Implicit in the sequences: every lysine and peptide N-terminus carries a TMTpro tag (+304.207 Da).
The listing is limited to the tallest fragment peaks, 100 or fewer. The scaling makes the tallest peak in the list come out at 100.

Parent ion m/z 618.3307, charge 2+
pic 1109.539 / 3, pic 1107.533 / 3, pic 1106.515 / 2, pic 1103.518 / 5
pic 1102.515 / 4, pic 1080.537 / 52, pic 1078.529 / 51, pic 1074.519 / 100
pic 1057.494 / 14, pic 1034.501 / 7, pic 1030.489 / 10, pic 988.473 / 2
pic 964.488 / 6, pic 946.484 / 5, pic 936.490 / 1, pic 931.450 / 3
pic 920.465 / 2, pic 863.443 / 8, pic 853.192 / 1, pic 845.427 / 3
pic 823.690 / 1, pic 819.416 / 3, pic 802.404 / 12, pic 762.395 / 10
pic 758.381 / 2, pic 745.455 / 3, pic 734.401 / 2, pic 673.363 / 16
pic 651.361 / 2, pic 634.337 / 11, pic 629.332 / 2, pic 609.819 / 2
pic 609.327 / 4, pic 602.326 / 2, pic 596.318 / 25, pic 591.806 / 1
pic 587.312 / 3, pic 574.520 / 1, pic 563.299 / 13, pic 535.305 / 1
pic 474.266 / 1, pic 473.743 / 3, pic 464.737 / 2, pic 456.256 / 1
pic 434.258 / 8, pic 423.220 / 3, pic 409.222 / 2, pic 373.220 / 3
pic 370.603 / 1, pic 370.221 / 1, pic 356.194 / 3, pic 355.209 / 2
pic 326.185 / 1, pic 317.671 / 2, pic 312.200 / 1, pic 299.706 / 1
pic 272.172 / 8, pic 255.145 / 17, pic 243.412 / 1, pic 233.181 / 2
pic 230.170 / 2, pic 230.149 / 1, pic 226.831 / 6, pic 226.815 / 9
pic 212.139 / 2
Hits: {"EEAQTTPR": 0.99}
Elemental formula: C45[13C]7H87N13[15N]2O19 | Precursor mass error: -0.8 ppm | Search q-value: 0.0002 | From protein: Outer membrane protein (Bd0883, Q6MPH1) | Residues: 33-40 | Taxon: Bdellovibrio bacteriovorus | Precursor neutral mass: 1234.647 Da | Order not fixed by the main ion series: P7-R8
Interpreted peaks: y2 at 272.172, y3 at 373.220, y4 at 474.266, y5 at 602.326, y6 at 673.363, y7 at 802.404, b1 at 434.258, b2 at 563.299, b3 at 634.337, b4 at 762.395, b5 at 863.443, b6 at 964.488, y2-NH3 at 255.145, y3-H2O at 355.209, y3-NH3 at 356.194, y4-H2O at 456.256, b5-H2O at 845.427, b6-H2O at 946.484, a2 at 535.305, a4 at 734.401, a6 at 936.490, p-H2O++ at 609.327, p-NH3++ at 609.819

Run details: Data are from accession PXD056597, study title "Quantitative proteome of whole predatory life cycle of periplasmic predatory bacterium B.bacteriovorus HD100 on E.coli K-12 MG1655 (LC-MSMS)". The material is from Bdellovibrio bacteriovorus HD100. The sample: strain: HD100 and K-12 MG1655; material: cell pellet; genotype: wild type; medium: Ca/HEPES buffer. The proteins underwent trypsin digestion. Instrument: Orbitrap Fusion Lumos.